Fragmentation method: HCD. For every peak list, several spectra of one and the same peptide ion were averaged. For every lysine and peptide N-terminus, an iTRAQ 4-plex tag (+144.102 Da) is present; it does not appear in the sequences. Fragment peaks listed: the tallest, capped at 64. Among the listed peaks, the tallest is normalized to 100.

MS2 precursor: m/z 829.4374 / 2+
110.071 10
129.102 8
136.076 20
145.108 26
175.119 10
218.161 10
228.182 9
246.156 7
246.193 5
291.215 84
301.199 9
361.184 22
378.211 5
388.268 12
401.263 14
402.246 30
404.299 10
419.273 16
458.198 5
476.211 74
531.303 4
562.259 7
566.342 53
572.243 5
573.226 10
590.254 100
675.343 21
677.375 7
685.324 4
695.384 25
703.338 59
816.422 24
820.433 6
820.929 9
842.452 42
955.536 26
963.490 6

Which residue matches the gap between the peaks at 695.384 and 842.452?
A residue mass of 147.068, that of phenylalanine (F), matches the observed gap of 147.068.

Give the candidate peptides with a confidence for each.
TDDNIIFEFQK - firm

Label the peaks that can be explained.
291.215 [y1 +K], 419.273 [y2 +Q], 566.342 [y3 +F], 695.384 [y4 +E], 842.452 [y5 +F], 955.536 [y6 +I], 246.156 [b1 +T], 361.184 [b2 +D], 476.211 [b3 +D], 590.254 [b4 +N], 703.338 [b5 +I], 816.422 [b6 +I], 963.490 [b7 +F], 401.263 [y2-H2O], 402.246 [y2-NH3], 677.375 [y4-H2O], 458.198 [b3-H2O], 572.243 [b4-H2O], 573.226 [b4-NH3], 685.324 [b5-H2O], 218.161 [a1], 562.259 [a4], 675.343 [a5], 820.433 [precursor-H2O++], 820.929 [precursor-NH3++], 145.108 [whole tag]

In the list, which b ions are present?
b1, b2, b3, b4, b5, b6 and b7.

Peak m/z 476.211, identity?
Ion b3 is the peak at m/z 476.211: the first 3 residues (TDD), charge 1+.

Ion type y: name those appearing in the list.
y1, y2, y3, y4, y5 and y6.